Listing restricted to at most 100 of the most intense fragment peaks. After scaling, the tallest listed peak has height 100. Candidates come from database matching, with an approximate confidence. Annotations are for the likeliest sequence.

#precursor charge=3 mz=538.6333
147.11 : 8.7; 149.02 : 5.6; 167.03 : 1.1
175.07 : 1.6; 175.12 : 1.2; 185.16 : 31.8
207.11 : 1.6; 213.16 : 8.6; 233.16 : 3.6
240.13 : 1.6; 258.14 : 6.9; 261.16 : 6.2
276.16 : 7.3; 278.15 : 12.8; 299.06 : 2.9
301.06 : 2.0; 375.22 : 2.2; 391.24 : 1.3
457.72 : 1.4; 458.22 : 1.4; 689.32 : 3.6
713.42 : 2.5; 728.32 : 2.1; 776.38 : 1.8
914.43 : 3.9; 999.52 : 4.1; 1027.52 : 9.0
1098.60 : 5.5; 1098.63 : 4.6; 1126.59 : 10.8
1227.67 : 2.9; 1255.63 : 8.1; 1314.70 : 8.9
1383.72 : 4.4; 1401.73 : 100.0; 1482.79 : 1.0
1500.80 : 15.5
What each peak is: 147.11 (y1) | 276.16 (y2) | 375.22 (y3) | 713.42 (y6) | 1098.63 (y9) | 1227.67 (y10) | 1314.70 (y11) | 1401.73 (y12) | 1500.80 (y13) | 213.16 (b2) | 1126.59 (b10) | 258.14 (y2-H2O) | 1383.72 (y12-H2O) | 1482.79 (y13-H2O) | 185.16 (a2) | 175.07 (int SS)
Match: LVSSETQRPQLVEK 99%
Formula: C69H120N20O24 | Calculated mass: 1612.8784 Da | Precursor mass error: -0.2 ppm | Share of listed intensity explained: 73% | Organism: Mus musculus | Precursor neutral mass: 1612.878 Da

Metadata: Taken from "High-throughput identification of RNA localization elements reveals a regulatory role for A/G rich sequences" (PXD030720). The sample was taken from Mus musculus. Recorded for this sample: material: RNA pull-down eluate from differentiated neuronal cell lysate; extract: desthiobiotinylated RNA affinity purification. The peptides result from digestion with trypsin. Instrument | Q Exactive HF. Fragments with a clear isotope pattern were recalculated as singly charged ions.